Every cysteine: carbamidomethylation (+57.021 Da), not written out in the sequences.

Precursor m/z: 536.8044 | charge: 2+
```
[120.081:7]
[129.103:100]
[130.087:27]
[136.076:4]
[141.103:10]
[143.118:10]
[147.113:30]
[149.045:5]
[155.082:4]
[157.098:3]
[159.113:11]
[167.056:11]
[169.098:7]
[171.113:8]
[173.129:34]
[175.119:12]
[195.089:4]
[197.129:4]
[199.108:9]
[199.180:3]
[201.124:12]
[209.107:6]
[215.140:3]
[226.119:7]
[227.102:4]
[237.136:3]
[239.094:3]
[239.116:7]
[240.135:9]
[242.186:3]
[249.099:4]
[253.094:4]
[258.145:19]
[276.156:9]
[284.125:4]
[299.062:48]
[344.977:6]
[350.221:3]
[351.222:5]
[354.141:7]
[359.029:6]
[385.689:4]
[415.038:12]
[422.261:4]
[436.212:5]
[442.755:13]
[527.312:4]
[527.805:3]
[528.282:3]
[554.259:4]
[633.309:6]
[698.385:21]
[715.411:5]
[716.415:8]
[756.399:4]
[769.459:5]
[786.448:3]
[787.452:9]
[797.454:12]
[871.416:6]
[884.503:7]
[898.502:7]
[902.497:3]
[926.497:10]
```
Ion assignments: 129.103: y1-H2O; 147.113: y1; 130.087: y1-NH3; 698.385: b6; 258.145: y2-H2O; 797.454: b7; 143.118: a2; 926.497: b8; 276.156: y2; 171.113: b2; 898.502: a8; 769.459: a7; 527.805: prec-H2O++; 902.497: y7; 528.282: internal ERLE
Candidates, best first: {"AVERLEVEK": "99%"}
Elemental formula: C46H81N13O16
Calculated mass: 1071.5924 Da
Precursor mass error: +1.7 ppm
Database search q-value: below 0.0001
Source protein: Vigilin (HDLBP, Q00341)
Position in protein: 223-231
Taxon: Homo sapiens

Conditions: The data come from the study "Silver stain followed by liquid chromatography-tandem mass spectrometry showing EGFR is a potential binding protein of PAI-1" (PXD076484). Species: Homo sapiens. The peptides result from digestion with trypsin. Data were collected with HCD fragmentation on Q Exactive Plus.